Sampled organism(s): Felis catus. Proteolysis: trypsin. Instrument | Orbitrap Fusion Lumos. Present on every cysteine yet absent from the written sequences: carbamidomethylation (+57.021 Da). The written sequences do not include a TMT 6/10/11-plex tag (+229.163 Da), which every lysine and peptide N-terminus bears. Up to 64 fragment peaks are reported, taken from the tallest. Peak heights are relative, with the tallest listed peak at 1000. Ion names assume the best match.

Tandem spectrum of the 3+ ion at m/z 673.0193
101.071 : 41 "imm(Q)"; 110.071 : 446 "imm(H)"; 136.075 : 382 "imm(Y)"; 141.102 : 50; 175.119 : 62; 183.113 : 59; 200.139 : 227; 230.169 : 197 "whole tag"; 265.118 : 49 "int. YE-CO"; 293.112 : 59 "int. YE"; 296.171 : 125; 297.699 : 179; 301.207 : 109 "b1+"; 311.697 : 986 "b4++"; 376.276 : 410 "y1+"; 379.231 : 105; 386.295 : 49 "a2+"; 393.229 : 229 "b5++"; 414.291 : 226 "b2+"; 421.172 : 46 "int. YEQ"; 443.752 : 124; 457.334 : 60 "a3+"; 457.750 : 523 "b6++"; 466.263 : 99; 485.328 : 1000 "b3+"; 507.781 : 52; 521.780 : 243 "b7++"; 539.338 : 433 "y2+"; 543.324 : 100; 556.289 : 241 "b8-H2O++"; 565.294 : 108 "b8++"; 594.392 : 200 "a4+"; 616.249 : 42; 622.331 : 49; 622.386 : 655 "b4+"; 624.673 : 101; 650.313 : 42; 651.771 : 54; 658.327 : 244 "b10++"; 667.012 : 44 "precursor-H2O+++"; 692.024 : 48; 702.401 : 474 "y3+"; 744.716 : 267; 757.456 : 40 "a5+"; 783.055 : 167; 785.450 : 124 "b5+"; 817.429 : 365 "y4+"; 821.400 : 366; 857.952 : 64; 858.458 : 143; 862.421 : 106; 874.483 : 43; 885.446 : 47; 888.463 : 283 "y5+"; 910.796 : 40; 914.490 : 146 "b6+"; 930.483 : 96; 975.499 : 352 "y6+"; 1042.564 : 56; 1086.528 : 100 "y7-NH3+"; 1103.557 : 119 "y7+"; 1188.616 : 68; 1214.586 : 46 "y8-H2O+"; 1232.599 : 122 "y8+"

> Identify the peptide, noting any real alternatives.
AIAHYEQSADYYK
Confidence: very strong, 99%
Could also be: nothing close

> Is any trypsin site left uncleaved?
No, none.

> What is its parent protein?
NSF attachment protein alpha (NAPA, A0ABI8AB29), residues 151 to 163; number of other genes with the same peptide: 1.

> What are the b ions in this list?
b1, b2, b3, b4, b5, b6, b7, b8 and b10.